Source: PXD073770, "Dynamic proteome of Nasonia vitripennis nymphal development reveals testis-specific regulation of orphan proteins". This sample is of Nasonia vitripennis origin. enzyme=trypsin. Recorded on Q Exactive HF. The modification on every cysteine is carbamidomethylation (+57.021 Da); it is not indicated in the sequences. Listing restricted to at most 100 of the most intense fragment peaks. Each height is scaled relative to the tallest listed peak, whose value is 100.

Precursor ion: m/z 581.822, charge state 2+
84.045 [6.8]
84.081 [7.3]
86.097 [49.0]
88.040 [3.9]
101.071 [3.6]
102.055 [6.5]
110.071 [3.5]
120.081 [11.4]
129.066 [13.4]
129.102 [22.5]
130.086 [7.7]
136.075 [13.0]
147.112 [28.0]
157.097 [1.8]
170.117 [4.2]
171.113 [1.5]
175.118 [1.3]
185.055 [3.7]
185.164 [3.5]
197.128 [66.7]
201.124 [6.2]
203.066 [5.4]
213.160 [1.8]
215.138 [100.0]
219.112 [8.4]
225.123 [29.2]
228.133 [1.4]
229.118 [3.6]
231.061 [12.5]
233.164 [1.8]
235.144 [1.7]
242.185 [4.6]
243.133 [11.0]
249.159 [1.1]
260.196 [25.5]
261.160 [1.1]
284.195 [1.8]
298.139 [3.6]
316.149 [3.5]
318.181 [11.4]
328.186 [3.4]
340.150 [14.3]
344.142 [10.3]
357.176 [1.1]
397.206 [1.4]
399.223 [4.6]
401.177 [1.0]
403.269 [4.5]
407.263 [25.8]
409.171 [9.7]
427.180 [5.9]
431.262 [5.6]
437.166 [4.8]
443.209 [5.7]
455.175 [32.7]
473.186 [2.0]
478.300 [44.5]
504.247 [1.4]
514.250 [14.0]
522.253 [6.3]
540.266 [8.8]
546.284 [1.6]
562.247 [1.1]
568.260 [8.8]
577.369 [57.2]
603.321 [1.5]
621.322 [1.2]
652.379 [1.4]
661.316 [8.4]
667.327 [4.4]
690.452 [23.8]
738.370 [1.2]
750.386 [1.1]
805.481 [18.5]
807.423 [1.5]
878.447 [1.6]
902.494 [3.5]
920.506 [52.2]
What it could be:
1) EIDDIVAFLK, probability 0.99
Modifications: none | Chemical formula: C54H87N11O17 | Monoisotopic mass: 1161.6281 Da | Matched intensity: 77% | Bond coverage: 8 of 9 | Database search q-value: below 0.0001 | Protein match: Triosephosphate isomerase (100114064, A0A7M7IUE0) | Organism: Nasonia vitripennis | Neutral mass: 1161.629 Da
Labelled peaks:
84.045: immonium E-H2O
84.081: immonium K-NH3
86.097: immonium L/I
88.040: immonium D
102.055: a(1)
120.081: immonium F
129.102: y(1)-H2O
130.086: y(1)-NH3
147.112: y(1)
171.113: internal-VA
185.164: internal-IV-CO
201.124: internal-ID-CO
203.066: internal-DD-CO
213.160: internal-IV
215.138: a(2)
219.112: internal-AF
225.123: b(2)-H2O
229.118: internal-ID
231.061: internal-DD
233.164: internal-FL-CO
242.185: y(2)-H2O
243.133: b(2)
260.196: y(2)
261.160: internal-FL
284.195: internal-IVA
318.181: internal-VAF
328.186: internal-DIV
340.150: b(3)-H2O
344.142: internal-IDD
399.223: internal-DIVA
407.263: y(3)
431.262: internal-IVAF
443.209: internal-DDIV
455.175: b(4)-H2O
473.186: b(4)
478.300: y(4)
568.260: b(5)-H2O
577.369: y(5)
667.327: b(6)-H2O
690.452: y(6)
738.370: b(7)-H2O
805.481: y(7)
902.494: y(8)-H2O
920.506: y(8)